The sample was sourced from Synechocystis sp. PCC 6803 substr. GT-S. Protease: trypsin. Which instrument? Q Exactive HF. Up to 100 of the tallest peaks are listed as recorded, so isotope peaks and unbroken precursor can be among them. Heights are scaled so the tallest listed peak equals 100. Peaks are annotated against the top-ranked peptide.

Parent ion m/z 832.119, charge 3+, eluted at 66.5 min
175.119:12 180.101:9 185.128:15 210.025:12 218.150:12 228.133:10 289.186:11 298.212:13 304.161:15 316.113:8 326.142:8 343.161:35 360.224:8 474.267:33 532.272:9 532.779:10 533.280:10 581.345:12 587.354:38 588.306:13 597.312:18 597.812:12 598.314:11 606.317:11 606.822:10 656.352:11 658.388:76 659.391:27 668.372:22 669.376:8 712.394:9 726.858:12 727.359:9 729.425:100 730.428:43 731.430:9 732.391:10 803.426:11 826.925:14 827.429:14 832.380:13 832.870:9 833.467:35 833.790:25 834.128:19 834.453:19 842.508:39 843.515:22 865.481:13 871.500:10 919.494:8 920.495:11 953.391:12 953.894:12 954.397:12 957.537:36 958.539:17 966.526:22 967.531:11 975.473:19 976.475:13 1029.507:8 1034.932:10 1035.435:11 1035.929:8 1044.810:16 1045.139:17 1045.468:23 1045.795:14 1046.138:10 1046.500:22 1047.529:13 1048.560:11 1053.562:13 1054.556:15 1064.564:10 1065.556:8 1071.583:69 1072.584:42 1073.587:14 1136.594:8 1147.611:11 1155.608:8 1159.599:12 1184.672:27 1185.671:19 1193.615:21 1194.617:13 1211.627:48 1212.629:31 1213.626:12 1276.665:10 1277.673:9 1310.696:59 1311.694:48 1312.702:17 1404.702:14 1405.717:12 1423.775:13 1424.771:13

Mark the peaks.
| m/z | ion |
|---|---|
| 218.15 | y2 |
| 289.19 | y3 |
| 360.22 | y4 |
| 474.27 | y5 |
| 587.35 | y6 |
| 658.39 | y7 |
| 729.43 | y8 |
| 842.51 | y9 |
| 957.54 | y10 |
| 1071.58 | y11 |
| 1184.67 | y12 |
| 1155.61 | y23(2+) |
| 185.13 | b2 |
| 298.21 | b3 |
| 865.48 | b8 |
| 966.53 | b9 |
| 1053.56 | b10 |
| 1211.63 | b12 |
| 606.32 | b12(2+) |
| 1310.70 | b13 |
| 1423.78 | b14 |
| 712.39 | b14(2+) |
| 826.93 | b16(2+) |
| 1054.56 | y11-NH3 |
| 1136.59 | b11-H2O |
| 1193.62 | b12-H2O |
| 597.31 | b12-H2O(2+) |
| 228.13 | LN internal |
| 343.16 | LND internal |
| 597.81 | b12-H2O(2+) M+1 |
| 598.31 | b12-H2O(2+) M+2 |
| 606.82 | b12(2+) M+1 |
| 659.39 | y7 M+1 |
| 730.43 | y8 M+1 |
| 731.43 | y8 M+2 |
| 827.43 | b16(2+) M+1 |
| 843.52 | y9 M+1 |
| 958.54 | y10 M+1 |
| 967.53 | b9 M+1 |
| 1072.58 | y11 M+1 |
| 1073.59 | y11 M+2 |
| 1185.67 | y12 M+1 |
| 1194.62 | b12-H2O M+1 |
| 1212.63 | b12 M+1 |
| 1213.63 | b12 M+2 |
| 1311.69 | b13 M+1 |
| 1312.70 | b13 M+2 |
| 1424.77 | b14 M+1 |

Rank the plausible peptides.
ALIITHSETSTGVLNDLAAINAAAK
Estimated probability: 0.99

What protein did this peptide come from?
Soluble hydrogenase 42 kD subunit (sll1559, P74281), residues 134 to 158.

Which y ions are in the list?
y2, y3, y4, y5, y6, y7, y8, y9, y10, y11, y12 and y23.

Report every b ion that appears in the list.
b2, b3, b8, b9, b10, b12, b13, b14 and b16.

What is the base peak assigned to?
m/z 729.425 is y8: the last 8 residues (AAINAAAK), charge 1+.